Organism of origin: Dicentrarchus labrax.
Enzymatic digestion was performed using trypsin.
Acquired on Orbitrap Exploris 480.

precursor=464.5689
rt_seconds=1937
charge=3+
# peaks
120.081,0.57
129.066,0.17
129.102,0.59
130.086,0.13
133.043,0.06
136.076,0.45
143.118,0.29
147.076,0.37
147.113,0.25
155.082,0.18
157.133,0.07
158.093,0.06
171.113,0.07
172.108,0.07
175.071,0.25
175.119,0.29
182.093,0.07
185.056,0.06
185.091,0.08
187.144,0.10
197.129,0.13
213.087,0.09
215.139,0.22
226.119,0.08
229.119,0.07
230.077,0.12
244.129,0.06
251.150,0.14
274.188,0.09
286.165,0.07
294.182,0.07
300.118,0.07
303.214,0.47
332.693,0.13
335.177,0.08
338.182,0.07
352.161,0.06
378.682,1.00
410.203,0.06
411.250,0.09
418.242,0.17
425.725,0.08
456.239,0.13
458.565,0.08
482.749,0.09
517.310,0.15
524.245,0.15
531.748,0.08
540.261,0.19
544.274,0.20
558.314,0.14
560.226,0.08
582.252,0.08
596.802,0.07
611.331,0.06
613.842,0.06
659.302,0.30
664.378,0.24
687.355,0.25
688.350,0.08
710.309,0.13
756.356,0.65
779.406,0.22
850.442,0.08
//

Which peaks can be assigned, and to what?
y1 (175.119), y2 (303.214), y3 (418.242), y4 (517.310), y5 (664.378), y5++ (332.693), y6 (779.406), y7 (850.442), y7++ (425.725), y8++ (482.749), y9++ (540.261), y10++ (596.802), y1-NH3 (158.093), y9-NH3++ (531.748), b2-H2O (182.093), b4-H2O (410.203), b5-H2O (524.245), b7-H2O (710.309), a2 (172.108), parent-H2O+++ (458.565), Imm-F (120.081)

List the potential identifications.
QAIDNADFVDKR
Probability: 99%
Other contenders: nothing close

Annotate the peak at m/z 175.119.
The m/z 175.119 peak is y1, meaning the last residue (R), charge 1+.

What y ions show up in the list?
y1, y2, y3, y4, y5, y6, y7, y8, y9 and y10.

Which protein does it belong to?
Sushi domain-containing protein (A0A8C4NNZ1), residues 397 to 408.